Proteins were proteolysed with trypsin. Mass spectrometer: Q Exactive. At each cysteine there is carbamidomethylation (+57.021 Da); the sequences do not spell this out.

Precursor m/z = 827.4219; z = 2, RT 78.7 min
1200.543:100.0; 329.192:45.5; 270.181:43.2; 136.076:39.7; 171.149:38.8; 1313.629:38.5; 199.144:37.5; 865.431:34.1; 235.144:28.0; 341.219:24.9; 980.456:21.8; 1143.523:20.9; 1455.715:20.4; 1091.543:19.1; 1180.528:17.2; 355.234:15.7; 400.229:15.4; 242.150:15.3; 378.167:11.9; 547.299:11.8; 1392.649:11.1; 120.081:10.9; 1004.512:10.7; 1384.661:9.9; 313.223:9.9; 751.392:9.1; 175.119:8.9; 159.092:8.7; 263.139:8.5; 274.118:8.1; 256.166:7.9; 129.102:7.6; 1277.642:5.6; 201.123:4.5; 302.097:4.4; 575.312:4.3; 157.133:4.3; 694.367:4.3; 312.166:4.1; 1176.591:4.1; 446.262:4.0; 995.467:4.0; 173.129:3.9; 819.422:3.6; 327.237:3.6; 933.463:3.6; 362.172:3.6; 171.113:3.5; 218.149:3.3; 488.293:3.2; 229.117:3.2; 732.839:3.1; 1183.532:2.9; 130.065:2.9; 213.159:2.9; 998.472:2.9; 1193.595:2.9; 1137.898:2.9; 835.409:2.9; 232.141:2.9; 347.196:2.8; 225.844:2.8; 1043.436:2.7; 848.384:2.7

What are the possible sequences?
VVAALGYDNGFFAPGR
Certainty: 99%
Alternative assignments: nothing close

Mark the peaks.
175.119 (y1 +R); 232.141 (y2 +G); 329.192 (y3 +P); 400.229 (y4 +A); 547.299 (y5 +F); 694.367 (y6 +F); 751.392 (y7 +G); 865.431 (y8 +N); 980.456 (y9 +D); 1143.523 (y10 +Y); 1200.543 (y11 +G); 1313.629 (y12 +L); 1384.661 (y13 +A); 1455.715 (y14 +A); 199.144 (b2 +VV); 270.181 (b3 +A); 341.219 (b4 +A); 312.166 (y3-NH3); 171.149 (a2); 313.223 (a4); 171.113 (internal-VA); 242.150 (internal-VAA); 256.166 (internal-AAL); 355.234 (internal-VAAL); 120.081 (imm. F); 136.076 (imm. Y)
Probably co-isolated: YVDWSANMLEVEAK, charge 2, m/z 827.89; its peaks: 218.149 (y2); 263.139 (b2); 378.167 (b3); 446.262 (y4); 1004.512 (y9); 1091.543 (y10); 1392.649 (y12)